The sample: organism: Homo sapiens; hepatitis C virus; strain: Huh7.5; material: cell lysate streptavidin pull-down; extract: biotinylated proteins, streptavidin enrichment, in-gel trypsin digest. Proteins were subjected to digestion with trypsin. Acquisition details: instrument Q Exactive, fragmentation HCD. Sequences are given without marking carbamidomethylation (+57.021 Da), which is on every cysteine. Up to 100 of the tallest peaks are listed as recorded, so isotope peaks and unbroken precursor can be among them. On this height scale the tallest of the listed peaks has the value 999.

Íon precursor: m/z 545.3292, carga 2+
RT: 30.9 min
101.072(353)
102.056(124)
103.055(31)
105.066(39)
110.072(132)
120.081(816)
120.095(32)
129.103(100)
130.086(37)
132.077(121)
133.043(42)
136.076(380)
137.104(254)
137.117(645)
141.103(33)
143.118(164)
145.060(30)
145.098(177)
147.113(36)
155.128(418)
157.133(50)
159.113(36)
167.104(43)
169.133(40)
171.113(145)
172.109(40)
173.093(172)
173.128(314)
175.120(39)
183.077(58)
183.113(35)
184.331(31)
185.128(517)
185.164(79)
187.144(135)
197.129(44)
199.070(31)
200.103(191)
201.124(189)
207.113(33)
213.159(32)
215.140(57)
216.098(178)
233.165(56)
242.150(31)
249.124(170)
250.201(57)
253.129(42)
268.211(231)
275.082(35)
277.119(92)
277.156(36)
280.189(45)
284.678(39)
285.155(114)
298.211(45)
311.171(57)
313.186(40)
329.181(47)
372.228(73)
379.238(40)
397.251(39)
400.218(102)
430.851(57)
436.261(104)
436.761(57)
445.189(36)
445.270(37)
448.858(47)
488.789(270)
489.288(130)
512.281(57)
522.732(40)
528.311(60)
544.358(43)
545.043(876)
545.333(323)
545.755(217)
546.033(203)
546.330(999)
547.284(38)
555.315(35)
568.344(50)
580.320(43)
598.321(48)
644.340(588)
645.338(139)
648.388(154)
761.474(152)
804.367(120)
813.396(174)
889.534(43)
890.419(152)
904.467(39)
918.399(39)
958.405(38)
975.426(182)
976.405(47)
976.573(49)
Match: ISQLK[Label:13C(6)15N(2)]DELK[Label:13C(6)15N(2)], almost certain, 99%
Elemental formula: C35[13C]12H84N8[15N]4O16
Monoisotopic mass: 1088.6412 Da
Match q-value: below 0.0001
Observed mass: 1088.644 Da
Peak identities:
imm. Q 101.07
imm. E 102.06
y1-H2O 137.12
y1 155.13
a2 173.13
b2-H2O 183.11
b2 201.12
y2-H2O 250.20
y2 268.21
b3-H2O 311.17
b3 329.18
y6-H2O²⁺ 372.23
y3-H2O 379.24
y3 397.25
y7-H2O²⁺ 436.26
y7-H2O²⁺ isotope 436.76
y7²⁺ 445.27
y8²⁺ 488.79
y8²⁺ isotope 489.29
y4 512.28
prec²⁺ 545.33
y5 648.39
y6 761.47
y7 889.53
y8 976.57